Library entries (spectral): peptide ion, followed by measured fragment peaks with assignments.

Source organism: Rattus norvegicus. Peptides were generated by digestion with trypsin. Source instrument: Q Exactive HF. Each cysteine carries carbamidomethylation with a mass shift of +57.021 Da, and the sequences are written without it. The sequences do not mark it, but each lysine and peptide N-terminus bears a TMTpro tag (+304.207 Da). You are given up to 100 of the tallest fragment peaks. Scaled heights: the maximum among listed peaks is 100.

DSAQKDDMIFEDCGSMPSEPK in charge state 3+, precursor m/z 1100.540
138.055	4	?
204.087	3	?
230.170	8	?
232.177	2	?
233.180	6	?
305.214	7	cleaved tag
314.135	2	PSE internal
374.214	9	y4-NH3++
387.234	5	?
388.288	3	?
392.249	2	a1+
418.298	4	?
420.241	10	b1+
451.320	6	y1+
507.273	2	b2+
546.362	5	?
548.373	77	y2+
578.311	4	b3+
617.393	2	?
659.404	6	y3-H2O+
677.415	7	y3+
688.432	2	?
701.363	3	?
706.370	5	b4+
716.368	14	?
764.448	8	y4+
843.490	4	y5-H2O+
861.500	76	y5+
916.542	5	?
992.544	8	y6+
1079.552	2	?
1088.533	21	?
1093.563	3	?
1136.603	5	y8+
1138.673	5	b5+
1207.583	5	?
1212.607	3	?
1253.699	15	b6+
1296.624	6	y9+
1339.627	3	?
1342.631	2	?
1357.635	7	?
1368.726	38	b7+
1410.651	7	?
1452.715	3	?
1455.725	5	?
1499.765	33	b8+
1584.854	8	a9+
1612.849	35	b9+
1687.755	4	y12+
1731.920	3	a10+
1759.917	16	b10+
1843.849	3	?
1847.862	2	?
1860.963	2	a11+
1880.974	3	?
1888.960	16	b11+
1944.980	3	?
2003.986	24	b12+
2078.984	3	?
2130.034	3	?
2136.022	5	a13+
2149.077	9	?
2164.017	8	b13+
2213.073	7	?
2221.038	9	b14+
2263.069	3	?
2280.074	10	a15+
2290.061	21	b15-H2O+
2308.070	25	b15+
2321.067	9	?
2385.058	6	?
2411.114	4	a16+
2421.096	8	b16-H2O+
2439.110	11	b16+
2521.242	7	?
2585.241	4	?
2691.249	3	?
2752.239	4	b19+
2755.239	2	?
2802.293	2	?
2863.385	3	?
2883.311	2	?
2927.395	2	?
3058.448	3	?
3061.466	5	?
3068.434	2	?
3076.468	17	?
3079.473	22	?
3106.456	4	?
3122.448	8	?
3125.462	7	?
3140.466	31	?
3143.474	23	?
3150.562	2	?
3219.580	5	?
3236.602	84	?
3282.591	11	?
3285.567	2	?
3300.599	100	?
Confidence: very strong

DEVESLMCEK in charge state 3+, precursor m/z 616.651
110.071	36	?
116.016	3	?
120.081	8	?
136.076	5	?
149.074	7	?
156.077	4	?
157.097	3	?
169.134	9	?
173.128	5	SL-CO internal
175.119	12	?
181.061	9	?
183.149	3	?
187.144	8	?
197.128	5	?
199.071	14	?
201.123	4	SL internal
230.170	12	?
232.177	5	?
233.180	7	?
240.134	5	?
258.145	5	?
262.086	6	CE-CO internal
290.081	5	CE internal
292.078	5	MC internal
305.215	17	cleaved tag
323.225	13	?
348.257	6	?
388.288	8	?
404.283	6	?
418.299	5	?
420.241	21	b1+
440.283	11	?
450.317	4	?
451.320	80	y1+
506.289	5	?
517.367	5	?
521.289	5	a2+
534.285	36	?
547.341	4	?
548.374	20	?
549.284	57	b2+
562.353	14	y2-H2O+
569.305	5	?
579.360	3	?
580.363	55	y2+
602.347	4	?
605.361	4	?
620.358	11	a3+
623.315	19	?
630.343	5	b3-H2O+
633.354	15	?
647.350	3	?
648.353	68	b3+
668.349	5	?
682.388	4	?
719.389	6	?
722.383	9	y3-H2O+
739.391	3	?
740.394	86	y3+
749.401	5	a4+
761.413	6	?
777.395	58	b4+
783.375	5	?
836.431	8	a5+
845.415	4	?
846.417	100	b5-H2O+
850.428	8	?
863.426	4	?
864.427	87	b5+
871.433	28	y4+
931.505	6	?
949.518	9	a6+
959.501	21	b6-H2O+
977.512	25	b6+
1064.644	3	?
1108.552	6	b7+
1111.579	3	?
1120.613	4	?
1225.783	7	?
1231.768	3	?
1381.871	3	?
1468.754	4	?
1527.816	9	?
1534.842	4	?
1686.951	30	?
1688.925	8	?
1690.962	22	?
1715.956	5	?
1802.010	6	?
1848.090	16	?
1873.084	3	?
1992.060	3	?
2020.085	3	?
2033.111	3	?
2061.113	5	?
2079.145	7	?
2122.188	3	?
2150.181	10	?
2158.151	5	?
3073.573	4	?
Confidence: very strong

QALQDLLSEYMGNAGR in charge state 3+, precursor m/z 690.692
110.071	3	?
120.081	18	?
136.076	10	immonium Y
158.092	3	y1-NH3+
159.092	3	?
175.119	7	y1+
189.087	2	SE-CO internal
199.071	2	SE-H2O internal
201.123	6	LS internal
217.082	4	SE internal
226.082	2	?
227.066	5	?
229.118	3	DL internal
230.170	3	?
232.141	3	y2+
233.180	2	?
242.150	2	LQ internal
244.093	19	QD internal
252.659	2	?
268.093	3	?
295.199	2	?
303.178	2	y3+
305.215	7	cleaved tag
307.104	2	?
312.156	2	?
323.225	3	?
325.115	4	?
340.150	3	?
348.257	3	?
353.199	2	?
357.177	7	LQD internal
380.145	2	SEY internal
388.289	5	?
404.280	3	?
417.221	3	y4+
419.258	2	?
428.214	2	ALQD internal
433.273	17	b1+
451.320	8	?
457.215	2	y5-NH3+
474.242	21	y5+
476.316	2	a2+
503.308	2	?
504.311	47	b2+
523.286	4	?
532.343	4	?
558.358	2	?
560.373	2	?
562.352	2	?
580.362	2	?
587.352	3	?
589.399	4	a3+
605.283	22	y6+
615.382	2	?
616.392	2	?
617.395	55	b3+
622.355	5	?
627.356	2	?
633.388	3	?
659.404	2	?
661.381	3	?
681.391	6	?
702.381	2	?
705.393	7	?
723.404	4	?
724.405	7	?
745.454	16	b4+
751.320	2	y7-NH3+
768.346	37	y7+
792.423	3	?
807.478	2	?
831.419	2	?
843.450	4	b5-NH3+
853.464	3	?
860.480	100	b5+
868.473	3	?
870.472	2	?
871.474	7	?
877.451	2	?
879.376	3	y8-H2O+
893.473	2	?
897.389	19	y8+
945.570	2	a6+
966.410	3	y9-H2O+
967.397	3	y9-NH3+
973.564	24	b6+
978.491	5	?
984.421	70	y9+
1006.501	4	?
1079.490	4	y10-H2O+
1086.649	3	b7+
1097.505	25	y10+
1155.670	2	b8-H2O+
1184.756	2	?
1210.588	4	y11+
1325.617	5	y12+
1379.803	2	?
1551.889	2	?
1680.933	3	?
1716.948	5	?
Confidence: very strong

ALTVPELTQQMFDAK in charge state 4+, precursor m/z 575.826
110.071	5	?
120.081	42	immonium F
159.076	4	?
199.108	7	PE-CO internal
212.103	2	TQ-H2O internal
215.139	2	LT internal
227.103	23	PE internal
230.114	5	TQ internal
230.170	4	?
233.180	3	?
235.108	3	FD-CO internal
240.098	4	?
251.121	3	?
257.124	3	QQ internal
263.103	7	FD internal
305.214	6	cleaved tag
340.187	13	PEL internal
348.257	4	a1+
358.172	5	TQQ internal
376.251	19	b1+
388.288	3	?
423.224	10	?
440.283	4	?
441.234	7	PELT internal
450.317	2	?
451.320	38	y1+
458.260	3	?
461.341	2	a2+
489.336	23	b2+
521.354	2	?
522.357	39	y2+
533.324	2	?
546.357	8	?
551.282	6	?
562.390	5	a3+
569.293	4	PELTQ internal
571.370	3	?
572.373	52	b3-H2O+
586.320	3	?
586.325	2	?
589.379	4	?
590.383	65	b3+
619.373	3	y3-H2O+
636.380	3	?
637.384	43	y3+
645.425	3	?
647.369	7	?
648.335	3	?
661.457	7	a4+
662.314	3	?
671.441	18	b4-H2O+
680.323	3	?
688.450	3	?
689.452	48	b4+
697.351	22	PELTQQ internal
720.401	5	?
752.394	2	?
757.437	3	?
766.443	3	y4-H2O+
784.424	2	?
784.453	30	y4+
811.369	2	?
828.392	5	?
833.484	4	?
915.489	10	y5+
915.550	5	b6+
1026.526	3	y6-NH3+
1028.630	5	b7+
1043.551	5	y6+
1083.575	2	?
1090.486	2	?
1110.521	2	?
1129.678	3	b8+
1136.575	9	?
1171.609	2	y7+
1251.697	4	?
1349.701	3	?
1357.675	4	?
1367.725	22	y9-H2O+
1385.796	2	b10+
1486.801	7	?
1514.795	12	y10+
1531.820	4	?
1597.743	5	?
1600.755	7	?
1614.861	4	?
1642.854	18	?
1739.858	13	?
1757.881	100	?
1825.953	2	?
1842.970	12	?
1853.900	3	?
1870.965	17	?
1940.999	3	?
1994.000	4	?
2011.024	23	?
2029.034	2	?
2138.110	4	?
2142.117	2	?
2299.242	4	?
Confidence: very strong

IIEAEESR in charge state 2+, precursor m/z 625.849
112.087	2	immonium R-NH3
116.071	1	?
158.092	4	y1-NH3+
175.119	9	y1+
201.087	1	?
230.170	2	?
233.180	2	?
243.134	1	?
245.124	4	y2-NH3+
262.151	21	y2+
305.214	4	cleaved tag
356.156	1	?
390.303	4	a1+
391.193	6	y3+
418.298	9	b1+
531.382	6	b2+
534.303	1	?
591.273	13	y5+
660.425	10	b3+
720.315	3	y6+
731.462	7	b4+
833.399	10	y7+
860.504	9	b5+
946.483	3	?
961.554	1	a6+
989.547	7	b6+
1000.494	2	?
1003.504	2	?
1018.517	4	?
1021.527	5	?
1072.529	10	?
1076.541	13	?
1089.552	86	?
1093.564	100	?
1119.554	15	?
1232.678	2	?
1250.689	86	precursor+
Confidence: very strong